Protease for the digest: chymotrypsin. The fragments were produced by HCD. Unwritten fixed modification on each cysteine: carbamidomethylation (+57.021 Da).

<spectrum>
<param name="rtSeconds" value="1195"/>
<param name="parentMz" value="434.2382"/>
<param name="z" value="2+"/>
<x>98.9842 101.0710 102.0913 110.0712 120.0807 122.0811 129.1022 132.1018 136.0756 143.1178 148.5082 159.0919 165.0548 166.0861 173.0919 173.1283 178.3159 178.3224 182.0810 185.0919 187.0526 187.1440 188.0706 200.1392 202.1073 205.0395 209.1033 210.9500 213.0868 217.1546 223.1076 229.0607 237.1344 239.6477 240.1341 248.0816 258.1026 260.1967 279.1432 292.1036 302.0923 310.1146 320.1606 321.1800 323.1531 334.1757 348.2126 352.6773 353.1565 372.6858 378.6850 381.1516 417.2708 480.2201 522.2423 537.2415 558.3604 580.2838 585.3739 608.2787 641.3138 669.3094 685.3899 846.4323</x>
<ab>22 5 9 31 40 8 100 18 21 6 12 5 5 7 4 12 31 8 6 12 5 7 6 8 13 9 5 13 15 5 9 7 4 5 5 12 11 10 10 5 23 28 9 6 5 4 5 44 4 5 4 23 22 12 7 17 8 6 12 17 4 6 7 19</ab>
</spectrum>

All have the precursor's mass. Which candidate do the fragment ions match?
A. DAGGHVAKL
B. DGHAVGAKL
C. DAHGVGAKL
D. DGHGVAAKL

B (DGHAVGAKL). Count of matched b and y ions: 4 for A, 9 for B, 6 for C and 7 for D.

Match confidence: 0.99
Peak assignments:
110.0712: imm. H
132.1018: y1
260.1967: y2
292.1036: b3-H2O
310.1146: b3
348.2126: y7²⁺
353.1565: a4
381.1516: b4
480.2201: b5
537.2415: b6
558.3604: y6
580.2838: a7
608.2787: b7